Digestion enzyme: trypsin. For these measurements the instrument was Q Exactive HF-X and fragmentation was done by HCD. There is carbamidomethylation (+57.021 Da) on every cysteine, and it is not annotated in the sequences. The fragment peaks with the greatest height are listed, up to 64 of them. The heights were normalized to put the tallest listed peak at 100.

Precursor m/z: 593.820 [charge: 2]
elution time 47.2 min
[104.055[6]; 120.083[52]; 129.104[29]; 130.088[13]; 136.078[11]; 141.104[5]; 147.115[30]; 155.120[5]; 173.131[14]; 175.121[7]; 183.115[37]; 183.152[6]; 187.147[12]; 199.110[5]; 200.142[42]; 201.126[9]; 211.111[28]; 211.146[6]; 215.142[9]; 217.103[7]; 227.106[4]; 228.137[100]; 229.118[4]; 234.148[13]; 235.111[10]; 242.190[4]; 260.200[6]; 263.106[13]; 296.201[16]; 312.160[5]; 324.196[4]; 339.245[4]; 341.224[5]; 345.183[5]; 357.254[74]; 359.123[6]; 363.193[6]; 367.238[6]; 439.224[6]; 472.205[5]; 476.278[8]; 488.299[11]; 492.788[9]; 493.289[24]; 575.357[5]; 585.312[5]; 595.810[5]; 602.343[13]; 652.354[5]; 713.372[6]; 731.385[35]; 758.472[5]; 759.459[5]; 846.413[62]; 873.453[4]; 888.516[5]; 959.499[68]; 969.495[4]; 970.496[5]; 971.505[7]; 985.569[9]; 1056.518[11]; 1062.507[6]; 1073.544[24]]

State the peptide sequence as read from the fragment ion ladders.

The uncharged mass of the precursor at m/z 593.820 (2+) is 1185.625 Da.

The y ions, taken from the C-terminus, build up from water plus a proton (19.018):
y1 147.115: +128.097 = K
y2 260.200: +113.085 = L/I
y3 357.254: +97.054 = P
y4 488.299: +131.045 = M
y5 602.343: +114.044 = N
y6 731.385: +129.042 = E
y7 846.413: +115.028 = D
y8 959.499: +113.086 = L/I
y9 1073.544: +114.045 = N
MH+ - last y ion: 113.09 = L/I

The b ions, taken from the N-terminus, build up from a proton (1.007):
b2 228.137: +227.130 = possibly A + R, or L/I + N, or Q + V (order not shown)
b3 341.224: +113.087 = L/I

The spectrum is assigned to LNLDENMPLK, calculated mass 1185.606 Da. The masses do not tell L from I, so that choice is not read from the ladders.

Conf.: firm, 99%
Fragment assignments: 228.137 b2, 357.254 y3, 959.499 y8, 846.413 y7, 200.142 a2, 731.385 y6, 147.115 y1, 129.104 y1-H2O, 211.111 b2-NH3, 1073.544 y9, 602.343 y5, 130.088 y1-NH3, 488.299 y4, 1056.518 y9-NH3, 260.200 y2, 713.372 y6-H2O, 359.123 internal DEN, 211.146 internal PL, 439.224 b4-NH3, 104.055 imm M, 183.152 internal PL-CO, 341.224 b3, 585.312 y5-NH3, 324.196 b3-NH3, 242.190 y2-H2O, 339.245 y3-H2O